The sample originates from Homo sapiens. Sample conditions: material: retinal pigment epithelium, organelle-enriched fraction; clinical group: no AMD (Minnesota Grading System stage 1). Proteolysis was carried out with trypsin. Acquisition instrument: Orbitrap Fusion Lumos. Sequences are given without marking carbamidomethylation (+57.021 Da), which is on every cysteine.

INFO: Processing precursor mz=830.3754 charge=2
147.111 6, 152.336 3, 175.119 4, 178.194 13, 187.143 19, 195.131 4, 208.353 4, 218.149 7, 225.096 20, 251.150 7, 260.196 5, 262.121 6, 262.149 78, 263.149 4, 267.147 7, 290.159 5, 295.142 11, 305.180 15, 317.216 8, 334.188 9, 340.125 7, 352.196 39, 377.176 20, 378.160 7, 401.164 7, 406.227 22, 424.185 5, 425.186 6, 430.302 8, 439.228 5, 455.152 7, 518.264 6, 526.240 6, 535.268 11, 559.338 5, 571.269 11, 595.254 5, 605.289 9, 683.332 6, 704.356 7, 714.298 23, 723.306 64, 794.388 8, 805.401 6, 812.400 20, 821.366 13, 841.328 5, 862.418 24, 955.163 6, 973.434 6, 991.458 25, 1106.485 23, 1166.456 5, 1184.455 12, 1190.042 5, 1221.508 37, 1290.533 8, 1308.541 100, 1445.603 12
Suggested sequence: TLHSDDEGTVLDDSR
Assignment confidence: 99%
Molecular formula: C66H106N20O30 | Calculated mass: 1658.7384 Da | Precursor mass error: -1.3 ppm | Backbone bonds with an ion: 12 of 14 | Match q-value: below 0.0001 | Organism: Homo sapiens | Residues the ladder does not order: T1-L2, L11-D12
Identified fragments: 175.119 is y1 | 187.143 is a2 | 225.096 is int. HS | 251.150 is int. LH | 262.149 is y2 | 334.188 is b3-H2O | 340.125 is int. HSD | 352.196 is b3 | 377.176 is y3 | 439.228 is b4 | 455.152 is int. HSDD | 605.289 is y5 | 704.356 is y6 | 714.298 is y13-H2O++ | 723.306 is y13++ | 805.401 is y7 | 821.366 is p-H2O++ | 862.418 is y8 | 973.434 is y9-H2O | 991.458 is y9 | 1106.485 is y10 | 1221.508 is y11 | 1290.533 is y12-H2O | 1308.541 is y12 | 1445.603 is y13